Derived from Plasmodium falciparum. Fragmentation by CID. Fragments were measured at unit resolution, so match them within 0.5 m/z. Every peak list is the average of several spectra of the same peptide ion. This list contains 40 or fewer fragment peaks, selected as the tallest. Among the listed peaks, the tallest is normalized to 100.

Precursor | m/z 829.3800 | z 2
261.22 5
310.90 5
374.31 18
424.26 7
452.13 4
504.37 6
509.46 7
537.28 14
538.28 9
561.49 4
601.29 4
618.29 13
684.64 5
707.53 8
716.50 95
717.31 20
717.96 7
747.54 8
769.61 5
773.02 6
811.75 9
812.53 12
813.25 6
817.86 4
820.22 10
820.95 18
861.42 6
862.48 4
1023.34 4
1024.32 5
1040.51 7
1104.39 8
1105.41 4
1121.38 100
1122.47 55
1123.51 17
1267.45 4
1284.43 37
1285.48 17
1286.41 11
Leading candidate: LIM[+15.9949]YPYNENNENK
Assignment confidence: very high
Calculated monoisotopic mass: 1656.7454 Da | Share of listed intensity explained: 76% | Order not shown by the fragments: N10-E11, N12-K13
Explained peaks: 1121.38: y9, 716.50: y11(2+), 1122.47: y9 iso1, 1284.43: y10, 374.31: b3, 1285.48: y10 iso1, 537.28: b4, 618.29: y5, 820.22: precursor-H2O(2+), 707.53: y11-H2O(2+), 1104.39: y9-NH3, 747.54: y6, 1040.51: b8, 509.46: a4, 861.42: y7, 504.37: y4, 773.02: y12(2+), 1024.32: y8, 261.22: y2, 561.49: y9(2+), 1267.45: y10-NH3, 601.29: y5-NH3, 1023.34: b8-NH3, 1105.41: y9-NH3 iso1, 862.48: y7 iso1